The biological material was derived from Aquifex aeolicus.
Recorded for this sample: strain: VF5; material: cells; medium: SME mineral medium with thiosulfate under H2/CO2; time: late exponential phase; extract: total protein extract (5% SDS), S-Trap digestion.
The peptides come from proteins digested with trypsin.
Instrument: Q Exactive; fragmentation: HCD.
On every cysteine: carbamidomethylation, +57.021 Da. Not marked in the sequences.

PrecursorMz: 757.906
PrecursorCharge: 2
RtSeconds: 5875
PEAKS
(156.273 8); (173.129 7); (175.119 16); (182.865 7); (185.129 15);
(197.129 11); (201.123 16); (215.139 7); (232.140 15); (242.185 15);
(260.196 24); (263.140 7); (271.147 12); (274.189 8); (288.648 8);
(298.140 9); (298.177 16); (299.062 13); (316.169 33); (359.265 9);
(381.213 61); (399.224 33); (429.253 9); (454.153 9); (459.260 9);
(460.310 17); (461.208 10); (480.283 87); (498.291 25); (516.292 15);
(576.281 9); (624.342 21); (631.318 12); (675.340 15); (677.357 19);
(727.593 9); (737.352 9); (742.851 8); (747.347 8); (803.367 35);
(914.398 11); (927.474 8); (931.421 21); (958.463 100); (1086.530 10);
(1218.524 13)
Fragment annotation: y6 675.34 | y9 +PAD 958.46 | b2 +LA 185.13 | b3 +M 316.17 | b4 +L 429.25
Candidate sequences:
1. LAMLKPADGWEGVK	good, 90%
Modified residues: none; Molecular formula: C69H111N17O19S; Monoisotopic mass: 1513.7963 Da; Matched intensity: 20%; Bonds covered: 5 of 13; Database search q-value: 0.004; Species: Aquifex aeolicus; Order not fixed by the main ion series: L1-A2, P6-D8, G9-K14
Another precursor seems to contribute: ESVYITVTGTSAEQGDDGQVGR/3 at m/z 757.02, with y1 175.12 | y2 232.14 | y5 516.29 | y6 631.32 | y8 803.37 | y9 931.42